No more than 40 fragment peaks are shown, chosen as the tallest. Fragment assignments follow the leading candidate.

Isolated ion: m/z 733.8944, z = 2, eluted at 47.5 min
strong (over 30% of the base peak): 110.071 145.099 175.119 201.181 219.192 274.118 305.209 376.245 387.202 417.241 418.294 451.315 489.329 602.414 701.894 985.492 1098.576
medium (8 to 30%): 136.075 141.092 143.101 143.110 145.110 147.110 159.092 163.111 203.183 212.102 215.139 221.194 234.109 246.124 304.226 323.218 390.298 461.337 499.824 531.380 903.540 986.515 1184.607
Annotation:
b2: 489.329
b1: 418.294
p-CH4SO++: 701.894
y1: 175.119
y9-CH4SO: 985.492
y3: 417.241
a2: 461.337
a1: 390.298
Proposed sequence: (itraq8)-LAM(ox)VEADLER, 90%
Mods: an iTRAQ 8-plex tag on the N-terminus and oxidation on M3; Theoretical neutral mass: 1465.7753 Da; Intensity explained: 29%; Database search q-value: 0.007; Observed mass: 1465.774 Da; Order not fixed by the main ion series: M3-D7, L8-E9

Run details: Sample: Penaeus vannamei. The proteins had been digested by trypsin. Data were collected on Q Exactive HF.